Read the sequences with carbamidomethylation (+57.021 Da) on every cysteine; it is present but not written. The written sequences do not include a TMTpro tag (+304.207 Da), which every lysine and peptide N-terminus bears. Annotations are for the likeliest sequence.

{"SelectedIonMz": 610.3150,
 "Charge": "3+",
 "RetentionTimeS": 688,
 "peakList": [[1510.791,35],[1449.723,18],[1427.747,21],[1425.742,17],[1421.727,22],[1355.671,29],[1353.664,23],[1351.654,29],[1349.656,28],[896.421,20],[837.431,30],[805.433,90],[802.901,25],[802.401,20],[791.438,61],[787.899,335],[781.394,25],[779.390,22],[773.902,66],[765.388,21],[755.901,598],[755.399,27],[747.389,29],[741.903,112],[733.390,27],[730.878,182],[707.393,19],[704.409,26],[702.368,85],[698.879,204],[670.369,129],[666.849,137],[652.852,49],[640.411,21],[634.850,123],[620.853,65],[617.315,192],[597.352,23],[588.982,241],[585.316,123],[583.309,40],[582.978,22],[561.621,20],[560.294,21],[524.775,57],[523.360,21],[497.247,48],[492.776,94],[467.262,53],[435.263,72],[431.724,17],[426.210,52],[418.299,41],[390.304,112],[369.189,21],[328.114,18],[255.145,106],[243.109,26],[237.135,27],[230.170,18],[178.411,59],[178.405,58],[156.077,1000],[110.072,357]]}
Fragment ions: Imm-H 110.072, y(1) 156.077, y(2)-18 237.135, internal AGN 243.109, y(2) 255.145, internal PDD 328.114, y(3) 369.189, a(1) 390.304, b(1) 418.299, y(4) 426.210, b(5)^2 467.262, y(5) 497.247, b(6)^2 524.775, b(7)^2 560.294, precursor-64^3 588.982, b(8)^2 617.315, b(9)^2 666.849, b(10)^2 702.368, b(3)-17 704.409, b(11)^2 730.878, b(12)-17^2 779.390, y(8) 781.394, b(12)^2 787.899, b(13)^2 837.431, y(9) 896.421, b(12)-64 1510.791
First choice: IM[Oxidation]RPDDANVAGNVH (confident)
Modifications: oxidation on M2 | Molecular formula: C70[13C]7H126N22[15N]2O25S | Precursor error: +0.5 ppm | Explained intensity: 57% | Backbone bonds with an ion: 10 of 13 | From protein: Cytosolic acyl coenzyme A thioester hydrolase (ACOT7, O00154) | Observed mass: 1827.923 Da

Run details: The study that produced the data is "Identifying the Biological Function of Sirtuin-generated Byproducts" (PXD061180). The sample was obtained from Homo sapiens. Experimental condition: strain: HCT116; material: cell lysate; extract: soluble fraction after 48-58 °C heat gradient; multiplexed treatments: water control, O-acetyl-ADP-ribose, ADP-ribose, nicotinamide, NAD, AMP (1 mM each). Digestion was done with trypsin. Fragment spectra were generated by HCD and measured on Orbitrap Fusion Lumos.